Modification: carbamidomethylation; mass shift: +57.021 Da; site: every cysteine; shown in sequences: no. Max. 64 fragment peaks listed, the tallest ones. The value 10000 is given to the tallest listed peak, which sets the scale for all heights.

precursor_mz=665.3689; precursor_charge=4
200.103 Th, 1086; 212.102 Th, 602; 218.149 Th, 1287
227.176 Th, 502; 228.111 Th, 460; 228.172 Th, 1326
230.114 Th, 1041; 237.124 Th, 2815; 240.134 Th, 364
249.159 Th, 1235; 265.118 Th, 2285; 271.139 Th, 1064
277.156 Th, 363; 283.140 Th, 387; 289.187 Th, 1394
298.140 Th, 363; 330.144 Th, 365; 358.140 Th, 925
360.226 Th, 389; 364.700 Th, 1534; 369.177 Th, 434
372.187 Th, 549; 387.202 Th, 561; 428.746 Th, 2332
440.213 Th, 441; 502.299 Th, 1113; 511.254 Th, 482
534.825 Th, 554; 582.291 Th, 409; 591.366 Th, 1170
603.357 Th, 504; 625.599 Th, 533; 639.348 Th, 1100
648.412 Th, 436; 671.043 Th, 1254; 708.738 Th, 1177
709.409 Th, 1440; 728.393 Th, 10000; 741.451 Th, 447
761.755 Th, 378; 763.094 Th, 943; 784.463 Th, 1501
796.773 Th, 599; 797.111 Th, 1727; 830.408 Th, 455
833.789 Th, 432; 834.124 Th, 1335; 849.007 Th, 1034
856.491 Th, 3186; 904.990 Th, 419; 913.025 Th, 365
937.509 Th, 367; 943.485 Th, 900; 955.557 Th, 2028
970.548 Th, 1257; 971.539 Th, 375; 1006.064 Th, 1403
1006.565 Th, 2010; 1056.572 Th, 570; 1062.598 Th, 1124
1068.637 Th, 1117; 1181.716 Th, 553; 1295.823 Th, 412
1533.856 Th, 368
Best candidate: AAQTYLADEKSWLLLVKPEAAAAAK (0.99)
PTMs: none
Error: +1.4 ppm
Intensity explained: 77%
Source protein: Peptidase, M16 family (CCNA_02721, A0A0H3CCX1)
Residues: 952-976
Neutral mass: 2657.446 Da
Residues the ladder does not order: A1-Q3, E9-K10, S11-L13, P18-E19, A24-K25
Annotation: 728.39 [y8], 856.49 [y9], 237.12 [internal TY-CO], 428.75 [y9++], 265.12 [internal TY], 955.56 [y10], 1006.57 [y19++ isotope], 364.70 [y8++], 784.46 [y15++], 1006.06 [y19++], 289.19 [y3], 228.17 [internal VK], 218.15 [y2], 970.55 [y18++], 671.04 [y19+++], 249.16 [internal YL-CO], 708.74 [y20+++], 591.37 [y12++], 1062.60 [y20++], 1068.64 [y11], 502.30 [y6], 200.10 [internal AQ], 271.14 [b3], 230.11 [internal QT], 763.09 [y21+++], 212.10 [internal QT-H2O], 796.77 [y22+++], 387.20 [internal SWL], 534.83 [y11++], 1181.72 [y12], 372.19 [b4], 227.18 [internal LL], 511.25 [internal PEAAAA], 440.21 [internal PEAAA], 369.18 [internal PEAA], 360.23 [y4], 913.03 [y17++], 277.16 [internal YL], 298.14 [internal PEA]

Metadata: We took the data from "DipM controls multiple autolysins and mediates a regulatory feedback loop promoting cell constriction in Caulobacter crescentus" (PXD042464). The sample was taken from Caulobacter vibrioides. Sample details: strain: NA1000 derivative; material: cells; extract: anti-FLAG co-immunoprecipitation after formaldehyde crosslinking. Protease used: trypsin. Instrument: Q Exactive Plus, HCD.